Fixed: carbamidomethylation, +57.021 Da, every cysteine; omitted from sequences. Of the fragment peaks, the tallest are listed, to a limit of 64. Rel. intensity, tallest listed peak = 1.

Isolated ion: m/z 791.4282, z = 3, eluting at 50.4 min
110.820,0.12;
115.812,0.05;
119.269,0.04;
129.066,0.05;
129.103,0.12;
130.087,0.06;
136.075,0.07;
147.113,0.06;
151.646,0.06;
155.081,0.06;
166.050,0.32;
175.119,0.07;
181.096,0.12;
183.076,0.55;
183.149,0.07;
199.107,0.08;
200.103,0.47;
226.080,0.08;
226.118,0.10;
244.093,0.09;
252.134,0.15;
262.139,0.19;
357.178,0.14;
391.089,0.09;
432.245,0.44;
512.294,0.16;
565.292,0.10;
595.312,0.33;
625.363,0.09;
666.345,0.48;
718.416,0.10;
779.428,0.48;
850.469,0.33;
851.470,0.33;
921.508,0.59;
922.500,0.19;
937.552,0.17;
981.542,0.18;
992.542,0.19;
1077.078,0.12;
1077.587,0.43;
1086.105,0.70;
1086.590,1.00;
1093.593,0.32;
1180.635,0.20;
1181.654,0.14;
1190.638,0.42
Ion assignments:
147.113: y1 +K
262.139: y2 +D
432.245: y4 +GL
595.312: y5 +Y
666.345: y6 +A
779.428: y7 +I
850.469: y8 +A
921.508: y9 +A
992.542: y10 +A
1093.593: y11 +T
1190.638: y12 +P
129.103: y1-H2O
130.087: y1-NH3
357.178: int. INE
136.075: imm. Y
851.470: y8 13C
Matches:
  [Acetyl]-GLNVMRIINEPTAAAIAYGLDK (prob. 99%)
Modifications: acetylation on the N-terminus
Calculated monoisotopic mass: 2371.2570 Da
Mass error: +2.4 ppm
Bond coverage: 11 of 21
Protein match: Endoplasmic reticulum chaperone BiP (HSPA5, P11021)
Order not shown by the fragments: G1-E10, G19-L20

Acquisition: Species of origin: Homo sapiens. Fragmentation | HCD.